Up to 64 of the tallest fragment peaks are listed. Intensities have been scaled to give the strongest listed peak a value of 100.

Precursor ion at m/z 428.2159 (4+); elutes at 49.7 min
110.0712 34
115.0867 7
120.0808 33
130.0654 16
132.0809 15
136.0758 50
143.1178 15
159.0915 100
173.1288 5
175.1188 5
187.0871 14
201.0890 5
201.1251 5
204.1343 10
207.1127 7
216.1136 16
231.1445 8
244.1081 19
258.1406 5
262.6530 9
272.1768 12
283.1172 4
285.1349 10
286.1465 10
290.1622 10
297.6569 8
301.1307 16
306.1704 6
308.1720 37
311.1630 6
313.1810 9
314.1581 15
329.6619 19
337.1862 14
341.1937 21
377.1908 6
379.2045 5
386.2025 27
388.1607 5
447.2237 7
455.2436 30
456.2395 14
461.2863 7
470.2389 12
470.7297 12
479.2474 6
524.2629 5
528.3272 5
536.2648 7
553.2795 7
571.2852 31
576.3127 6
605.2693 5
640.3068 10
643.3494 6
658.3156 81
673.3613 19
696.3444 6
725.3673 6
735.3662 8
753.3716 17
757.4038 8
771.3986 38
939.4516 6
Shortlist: {"GLHFPSGGWLSTEHGK": "99%"}
Monoisotopic mass: 1708.8322 Da
Intensity explained: 69%
Backbone bonds with an ion: 11 of 15
From protein: Golgi-specific brefeldin A-resistance guanine nucleotide exchange factor 1 (Gbf1, Q6DFZ1)
Residues: 643-658
Species: Mus musculus
Measured neutral mass: 1708.834 Da
Order not fixed by the main ion series: G1-H3, P5-S6, G15-K16
Peak assignments: 110.0712 imm. H | 120.0808 imm. F | 143.1178 a_2 | 159.0915 imm. W | 173.1288 internal-LS-CO | 201.1251 internal-LS | 204.1343 y_2 | 216.1136 internal-GW-CO | 244.1081 internal-GW | 285.1349 internal-HF | 286.1465 y_5++ | 290.1622 b_3-H2O | 301.1307 internal-GGW | 308.1720 b_3 | 311.1630 b_6-H2O++ | 329.6619 y_6++ | 341.1937 y_3 | 377.1908 b_8++ | 386.2025 y_7++ | 388.1607 internal-SGGW | 455.2436 b_4 | 470.2389 y_4 | 470.7297 y_8-NH3++ | 479.2474 y_8++ | 536.2648 y_10++ | 553.2795 y_5-H2O | 571.2852 y_5 | 640.3068 y_6-H2O | 658.3156 y_6 | 696.3444 b_7 | 735.3662 b_8-H2O | 753.3716 b_8 | 771.3986 y_7 | 939.4516 b_9

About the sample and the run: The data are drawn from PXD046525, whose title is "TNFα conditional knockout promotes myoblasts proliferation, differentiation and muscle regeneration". Sample source (organism): Mus musculus. Recorded for this sample: material: primary myoblasts; genotype: floxed control (Tnf flox); time: 2 days differentiation; extract: cytoplasmic protein fraction. Protein digestion was performed with trypsin. Fragment spectra were generated by HCD and measured on Orbitrap Exploris 480.